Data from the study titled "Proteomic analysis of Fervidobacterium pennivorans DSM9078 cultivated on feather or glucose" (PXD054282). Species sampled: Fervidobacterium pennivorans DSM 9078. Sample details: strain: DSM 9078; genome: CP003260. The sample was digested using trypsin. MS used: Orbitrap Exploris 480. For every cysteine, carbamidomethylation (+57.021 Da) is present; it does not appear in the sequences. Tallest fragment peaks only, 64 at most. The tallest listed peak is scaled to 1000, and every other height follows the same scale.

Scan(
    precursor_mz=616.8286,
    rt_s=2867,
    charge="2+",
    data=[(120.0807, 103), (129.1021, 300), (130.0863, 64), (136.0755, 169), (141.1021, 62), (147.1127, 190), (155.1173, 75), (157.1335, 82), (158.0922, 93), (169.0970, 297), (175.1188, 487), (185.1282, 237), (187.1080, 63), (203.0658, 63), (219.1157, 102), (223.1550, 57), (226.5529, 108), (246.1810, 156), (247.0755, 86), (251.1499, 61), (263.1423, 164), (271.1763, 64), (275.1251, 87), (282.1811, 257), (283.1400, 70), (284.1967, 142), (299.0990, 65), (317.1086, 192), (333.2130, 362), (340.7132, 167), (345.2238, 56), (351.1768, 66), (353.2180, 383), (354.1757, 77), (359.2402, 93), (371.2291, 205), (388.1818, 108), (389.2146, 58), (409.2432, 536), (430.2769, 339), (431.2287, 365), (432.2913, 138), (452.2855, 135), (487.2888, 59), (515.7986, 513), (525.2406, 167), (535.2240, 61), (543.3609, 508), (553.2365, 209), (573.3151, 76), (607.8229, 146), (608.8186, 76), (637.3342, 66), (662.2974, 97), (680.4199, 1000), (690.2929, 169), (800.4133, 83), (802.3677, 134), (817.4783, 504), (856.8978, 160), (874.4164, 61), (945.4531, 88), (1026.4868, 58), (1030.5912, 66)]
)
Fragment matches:
175.1188: y1 +R
359.2402: y3 +AL
430.2769: y4 +A
543.3609: y5 +I
680.4199: y6 +H
340.7132: y6(2+)
817.4783: y7 +H
409.2432: y7(2+)
487.2888: y9(2+) +GV
1030.5912: y10 +G
515.7986: y10(2+)
573.3151: y11(2+) +D
203.0658: b2 +SD
317.1086: b4 +GG
553.2365: b6 +VH
690.2929: b7 +H
874.4164: b9 +IA
945.4531: b10 +A
158.0922: y1-NH3
271.1763: y2-NH3
299.0990: b4-H2O
535.2240: b6-H2O
525.2406: a6
662.2974: a7
607.8229: p-H2O(2+)
157.1335: int(IA-CO)
185.1282: int(IA)
223.1550: int(HI-CO)
251.1499: int(HI)
275.1251: int(HH)
351.1768: int(GGVH)
Interpretation: SDGGVHHIAALR - confident, 99%
Modifications: none | Molecular formula: C52H85N19O16 | Error: +0.4 ppm | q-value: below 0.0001 | From protein: Dehydrogenase (Ferpe_0297, H9UA95) | Location: 187-198 | Taxon: Fervidobacterium pennivorans | Measured neutral mass: 1231.643 Da | Stretches of unproven order: none